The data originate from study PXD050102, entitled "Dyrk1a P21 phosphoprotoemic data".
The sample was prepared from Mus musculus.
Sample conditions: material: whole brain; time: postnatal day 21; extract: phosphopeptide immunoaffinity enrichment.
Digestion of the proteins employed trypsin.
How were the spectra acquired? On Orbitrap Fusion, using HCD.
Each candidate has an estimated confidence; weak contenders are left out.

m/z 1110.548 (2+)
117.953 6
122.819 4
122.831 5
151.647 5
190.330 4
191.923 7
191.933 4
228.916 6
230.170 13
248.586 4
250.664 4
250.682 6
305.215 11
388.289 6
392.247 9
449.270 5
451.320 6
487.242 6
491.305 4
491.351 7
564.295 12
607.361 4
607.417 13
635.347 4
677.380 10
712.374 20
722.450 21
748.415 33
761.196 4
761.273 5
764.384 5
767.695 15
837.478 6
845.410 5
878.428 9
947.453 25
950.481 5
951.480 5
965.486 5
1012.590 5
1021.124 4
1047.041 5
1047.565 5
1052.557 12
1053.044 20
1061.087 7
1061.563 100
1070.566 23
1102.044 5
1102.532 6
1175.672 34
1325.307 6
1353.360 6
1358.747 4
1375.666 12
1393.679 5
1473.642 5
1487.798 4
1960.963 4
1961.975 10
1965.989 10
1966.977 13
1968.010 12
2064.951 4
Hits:
  [+304.2071]-SGWENS[+79.9663]PLQDDRK[+304.2071], very strong
Mods: a TMTpro tag on the N-terminus, phosphorylation on S6 and a TMTpro tag on K13; Molecular formula: C80[13C]14H149N22[15N]4O33P; Backbone bonds with an ion: 10 of 12; Source protein: Catenin delta-2 (Ctnnd2, O35927); Position in protein: 688-700; Species: Mus musculus; Peptide ends: one end was not made by the enzyme; Residues whose order the peaks leave open: P7-Q9
Labelled peaks:
m/z 1061.563: p-H3PO4++
m/z 1175.672: y7
m/z 947.453: b6-H3PO4
m/z 722.450: y3
m/z 607.417: y2
m/z 305.215: tag ion
m/z 392.247: b1
m/z 878.428: b5
m/z 451.320: y1
m/z 837.478: y4
m/z 764.384: b4
m/z 449.270: b2
m/z 1102.044: p-NH3++
m/z 635.347: b3
m/z 1358.747: y9-H3PO4
m/z 607.361: a3